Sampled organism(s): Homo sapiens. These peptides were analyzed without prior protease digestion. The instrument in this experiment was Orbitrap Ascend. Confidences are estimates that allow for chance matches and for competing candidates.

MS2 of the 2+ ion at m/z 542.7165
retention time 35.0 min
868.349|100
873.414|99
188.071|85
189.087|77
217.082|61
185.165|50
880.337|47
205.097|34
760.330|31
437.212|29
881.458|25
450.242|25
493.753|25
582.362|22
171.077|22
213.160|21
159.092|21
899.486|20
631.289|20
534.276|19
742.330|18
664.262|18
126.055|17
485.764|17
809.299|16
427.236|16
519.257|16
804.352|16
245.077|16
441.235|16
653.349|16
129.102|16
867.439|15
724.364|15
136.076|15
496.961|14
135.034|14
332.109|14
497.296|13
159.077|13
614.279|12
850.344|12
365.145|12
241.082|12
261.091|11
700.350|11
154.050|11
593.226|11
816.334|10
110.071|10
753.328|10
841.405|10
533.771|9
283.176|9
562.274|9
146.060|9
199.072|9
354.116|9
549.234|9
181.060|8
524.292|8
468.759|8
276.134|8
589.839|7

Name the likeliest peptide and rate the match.
* SEDSM[Oxidation]KDAW - 99%

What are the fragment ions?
{"868.349": "y7", "189.087": "a2", "217.082": "b2", "880.337": "b8", "205.097": "y1", "159.092": "immonium W", "809.299": "b7", "519.257": "y4", "804.352": "y7-CH4SO", "332.109": "b3", "850.344": "y7-H2O", "816.334": "b8-CH4SO", "753.328": "y6", "199.072": "b2-H2O", "276.134": "y2"}

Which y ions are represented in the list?
y1, y2, y4, y6 and y7.

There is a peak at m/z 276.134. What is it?
The annotation at m/z 276.134 is y2, which stands for the last 2 residues (AW), charge 1+.